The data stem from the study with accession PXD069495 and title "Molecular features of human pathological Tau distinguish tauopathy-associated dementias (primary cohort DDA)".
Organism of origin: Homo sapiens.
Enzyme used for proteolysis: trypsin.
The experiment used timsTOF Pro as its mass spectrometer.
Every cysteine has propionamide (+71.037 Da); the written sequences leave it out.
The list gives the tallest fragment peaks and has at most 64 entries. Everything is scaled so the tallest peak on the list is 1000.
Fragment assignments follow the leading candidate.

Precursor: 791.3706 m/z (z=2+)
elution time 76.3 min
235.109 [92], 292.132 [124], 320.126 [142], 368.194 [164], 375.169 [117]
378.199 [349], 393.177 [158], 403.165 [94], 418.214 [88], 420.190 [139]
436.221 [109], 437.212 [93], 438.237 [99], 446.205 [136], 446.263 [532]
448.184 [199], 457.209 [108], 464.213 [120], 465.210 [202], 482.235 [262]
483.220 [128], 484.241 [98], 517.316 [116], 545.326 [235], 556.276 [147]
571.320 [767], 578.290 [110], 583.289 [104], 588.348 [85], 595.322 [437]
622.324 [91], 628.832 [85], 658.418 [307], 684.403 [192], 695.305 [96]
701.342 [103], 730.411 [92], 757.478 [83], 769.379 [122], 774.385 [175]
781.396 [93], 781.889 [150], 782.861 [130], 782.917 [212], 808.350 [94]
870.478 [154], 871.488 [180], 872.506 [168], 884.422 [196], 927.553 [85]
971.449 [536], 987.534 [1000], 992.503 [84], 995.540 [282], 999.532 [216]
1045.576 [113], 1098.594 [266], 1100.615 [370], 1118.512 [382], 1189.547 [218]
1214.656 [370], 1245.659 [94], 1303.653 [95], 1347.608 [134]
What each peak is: y4 at 378.199 | y6 +LM at 622.324 | y7 +F at 769.379 | y8 +D at 884.422 | y9 +S at 971.449 | y10 +F at 1118.512 | y11 +A at 1189.547 | y13 +GT at 1347.608 | b2 +YA at 235.109 | b3 +G at 292.132 | b4 +T at 393.177 | b5 +A at 464.213 | b4-18 at 375.169 | b5-18 at 446.205 | a5 at 436.221 | p-17(2+) at 782.861
Top hit: YAGTAFSDFLMGSSK (confident)
Mods: none; Precursor error: +5.4 ppm; Intensity explained: 24%; Backbone bonds with an ion: 9 of 14; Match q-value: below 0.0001; Source protein: Diacylglycerol kinase zeta (DGKZ, Q13574); Residues: 484-498; Peptide ends: one end was not made by the enzyme